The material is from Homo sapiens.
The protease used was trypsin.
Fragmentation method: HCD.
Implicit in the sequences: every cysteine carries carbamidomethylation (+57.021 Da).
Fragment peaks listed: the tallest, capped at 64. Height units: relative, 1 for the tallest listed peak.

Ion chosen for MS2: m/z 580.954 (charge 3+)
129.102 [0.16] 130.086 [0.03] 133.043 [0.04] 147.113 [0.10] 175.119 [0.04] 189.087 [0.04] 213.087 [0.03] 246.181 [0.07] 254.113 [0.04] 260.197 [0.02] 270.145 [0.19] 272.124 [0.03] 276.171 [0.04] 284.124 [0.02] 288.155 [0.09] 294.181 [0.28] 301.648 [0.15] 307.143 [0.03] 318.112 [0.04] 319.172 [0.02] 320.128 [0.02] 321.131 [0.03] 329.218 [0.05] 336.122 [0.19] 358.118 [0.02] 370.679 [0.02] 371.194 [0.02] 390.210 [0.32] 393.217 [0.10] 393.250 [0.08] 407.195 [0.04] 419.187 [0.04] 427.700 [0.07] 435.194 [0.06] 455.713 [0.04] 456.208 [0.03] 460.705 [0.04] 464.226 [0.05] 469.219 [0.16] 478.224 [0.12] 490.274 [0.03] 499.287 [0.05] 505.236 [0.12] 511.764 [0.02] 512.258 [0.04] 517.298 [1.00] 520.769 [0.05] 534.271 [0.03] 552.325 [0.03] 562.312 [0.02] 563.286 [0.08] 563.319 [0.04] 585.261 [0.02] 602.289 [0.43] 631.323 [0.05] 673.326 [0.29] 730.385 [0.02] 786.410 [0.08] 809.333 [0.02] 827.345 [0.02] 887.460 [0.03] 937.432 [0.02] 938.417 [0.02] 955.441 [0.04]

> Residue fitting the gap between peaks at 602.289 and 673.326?
The distance between the peaks is 71.037, which fits the residue mass of alanine (A), 71.037.

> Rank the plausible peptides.
KSNIHCNTIAPN(deam)AGSR
Probability correct: 0.99
Close rivals: none

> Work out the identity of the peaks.
133.04 C(cam) immonium | 175.12 y(1)+ | 284.12 internal-APN(deam) | 301.65 y(6)++ | 319.17 y(3)+ | 370.68 b(6)++ | 390.21 y(4)+ | 419.19 b(7)-NH3++ | 427.70 b(7)++ | 469.22 b(8)-H2O++ | 478.22 b(8)++ | 505.24 y(5)+ | 562.31 b(5)-H2O+ | 585.26 y(6)-NH3+ | 602.29 y(6)+ | 673.33 y(7)+ | 786.41 y(8)+ | 887.46 y(9)+ | 937.43 b(8)-H2O+ | 938.42 b(8)-NH3+ | 955.44 b(8)+

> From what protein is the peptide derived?
Peroxisomal multifunctional enzyme type 2 (HSD17B4, P51659), residues 184 to 199.

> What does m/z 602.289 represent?
That peak, m/z 602.289, is y(6)+: the last 6 residues (PNAGSR), charge 1+.

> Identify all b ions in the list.
b6, b7 and b8.